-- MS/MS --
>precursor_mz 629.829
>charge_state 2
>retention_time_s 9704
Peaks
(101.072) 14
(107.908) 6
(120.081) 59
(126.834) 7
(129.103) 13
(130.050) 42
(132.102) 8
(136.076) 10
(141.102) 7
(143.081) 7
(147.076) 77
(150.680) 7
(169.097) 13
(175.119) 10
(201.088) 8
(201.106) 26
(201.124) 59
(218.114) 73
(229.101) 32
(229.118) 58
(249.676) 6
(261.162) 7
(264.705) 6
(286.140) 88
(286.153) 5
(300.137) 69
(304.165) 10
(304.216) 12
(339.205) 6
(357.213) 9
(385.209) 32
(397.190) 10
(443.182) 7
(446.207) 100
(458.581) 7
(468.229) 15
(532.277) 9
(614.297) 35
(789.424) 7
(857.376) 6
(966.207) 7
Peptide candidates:
1. DLGVFIPAPMAQ (99%)
Modified residues: none; Calculated mass: 1257.6427 Da; Share of listed intensity explained: 86%; Backbone bonds with an ion: 8 of 11; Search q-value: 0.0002; From protein: Eukaryotic translation initiation factor 4 gamma 2 (EIF4G2, P78344); Protein positions: 333-344; Organism: Homo sapiens; Precursor neutral mass: 1257.643 Da; Residues whose order the peaks leave open: D1-L2, P7-A8, P9-M10
Ions assigned: 446.207 -> y4 | 286.140 -> b3 | 147.076 -> y1 | 218.114 -> y2 | 300.137 -> internal-APM | 120.081 -> imm F | 201.124 -> a2 | 229.118 -> b2 | 130.050 -> y1-NH3 | 614.297 -> y6 | 229.101 -> internal-PM | 385.209 -> b4 | 201.106 -> internal-PM-CO | 468.229 -> internal-PAPMA | 101.072 -> imm Q | 169.097 -> internal-PA | 397.190 -> internal-PAPM | 304.165 -> internal-GVF | 357.213 -> a4 | 532.277 -> b5 | 201.088 -> y2-NH3 | 141.102 -> internal-PA-CO | 261.162 -> internal-FI

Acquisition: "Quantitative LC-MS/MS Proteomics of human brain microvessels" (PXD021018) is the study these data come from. The sample is from Homo sapiens. The sample: material: brain microvessels; extract: tryptic peptides (FASP). Proteins were cut into peptides with trypsin. Fragmentation was carried out by HCD, with Q Exactive HF as the instrument.